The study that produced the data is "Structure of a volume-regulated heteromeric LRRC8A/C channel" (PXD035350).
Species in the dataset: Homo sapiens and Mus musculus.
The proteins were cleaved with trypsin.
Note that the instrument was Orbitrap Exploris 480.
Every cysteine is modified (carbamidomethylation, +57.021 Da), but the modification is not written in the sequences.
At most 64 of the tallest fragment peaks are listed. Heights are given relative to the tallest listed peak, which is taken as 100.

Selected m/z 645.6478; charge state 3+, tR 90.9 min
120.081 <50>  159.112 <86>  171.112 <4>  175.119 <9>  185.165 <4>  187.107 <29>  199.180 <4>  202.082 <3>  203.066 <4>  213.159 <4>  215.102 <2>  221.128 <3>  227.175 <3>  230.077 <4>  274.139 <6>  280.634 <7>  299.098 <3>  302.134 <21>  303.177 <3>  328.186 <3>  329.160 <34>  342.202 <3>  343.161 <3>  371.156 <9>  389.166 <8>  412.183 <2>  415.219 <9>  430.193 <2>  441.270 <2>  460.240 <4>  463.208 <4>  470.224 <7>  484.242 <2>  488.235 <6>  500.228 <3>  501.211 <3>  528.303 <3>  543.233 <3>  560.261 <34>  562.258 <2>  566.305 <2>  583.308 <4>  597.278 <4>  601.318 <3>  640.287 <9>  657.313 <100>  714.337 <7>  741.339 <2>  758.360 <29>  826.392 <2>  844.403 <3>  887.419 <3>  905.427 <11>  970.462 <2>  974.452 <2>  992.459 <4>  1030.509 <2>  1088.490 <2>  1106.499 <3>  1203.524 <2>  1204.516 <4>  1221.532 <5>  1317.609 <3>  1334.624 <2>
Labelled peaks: y1 (175.12), y2 (303.18), y3 (463.21), y4 (560.26), y4^2+ (280.63), y5 (657.31), y5^2+ (329.16), y6 (758.36), y7 (905.43), y8 (992.46), y9 (1106.50), y10 (1221.53), y11 (1334.62), b2 (187.11), b3 (274.14), b4 (389.17), b5 (488.24), b6 (601.32), b10 (1030.51), y4-NH3 (543.23), y5-NH3 (640.29), y6-NH3 (741.34), y7-H2O (887.42), y8-H2O (974.45), y9-H2O (1088.49), y10-H2O (1203.52), b4-H2O (371.16), b5-H2O (470.22), b6-H2O (583.31), a2 (159.11), a5 (460.24), int VL-CO (185.17), int LL-CO (199.18), int NS (202.08), int SD (203.07), int VL (213.16), int DV (215.10), int LL (227.18), int DN (230.08), int VSD (302.13), int DVL (328.19), int LLD (342.20), int LDN (343.16), int SDVL (415.22), int LDNS (430.19), int DVLL (441.27), imm. F (120.08)
Hits:
1) SVSDVLLDNSFTPPCQR	0.99
Modified residues: only the fixed ones | Formula: C82H131N23O29S | Calculated monoisotopic mass: 1933.9204 Da | Precursor error: +0.6 ppm | Cleavages seen: 15 of 16 | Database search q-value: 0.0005 | Protein match: Acetyl-CoA carboxylase 1 (ACACA, Q13085) | Precursor neutral mass: 1933.922 Da | Peptide ends: one end was not made by the enzyme | Order not shown by the fragments: S1-V2